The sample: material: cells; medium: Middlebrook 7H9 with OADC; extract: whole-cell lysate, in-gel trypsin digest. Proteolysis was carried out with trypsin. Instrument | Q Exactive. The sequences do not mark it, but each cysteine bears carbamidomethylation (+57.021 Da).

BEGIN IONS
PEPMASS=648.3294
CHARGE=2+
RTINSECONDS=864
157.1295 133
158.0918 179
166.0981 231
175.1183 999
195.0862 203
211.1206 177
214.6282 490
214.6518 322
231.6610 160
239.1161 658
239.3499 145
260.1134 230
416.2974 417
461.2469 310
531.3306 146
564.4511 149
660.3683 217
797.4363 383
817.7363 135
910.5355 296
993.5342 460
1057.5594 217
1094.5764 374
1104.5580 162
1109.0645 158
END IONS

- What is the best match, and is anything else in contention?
  HTM(+15.99)LHEDLKR [confident]

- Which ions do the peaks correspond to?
  175.1183 (y(1)) | 416.2974 (y(3)) | 531.3306 (y(4)) | 660.3683 (y(5)) | 797.4363 (y(6)) | 910.5355 (y(7)) | 1057.5594 (y(8)) | 239.1161 (b(2)) | 158.0918 (y(1)-NH3) | 211.1206 (a(2))

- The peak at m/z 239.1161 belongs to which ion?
  Peak at m/z 239.1161, assigned b(2): the first 2 residues (HT), charge 1+.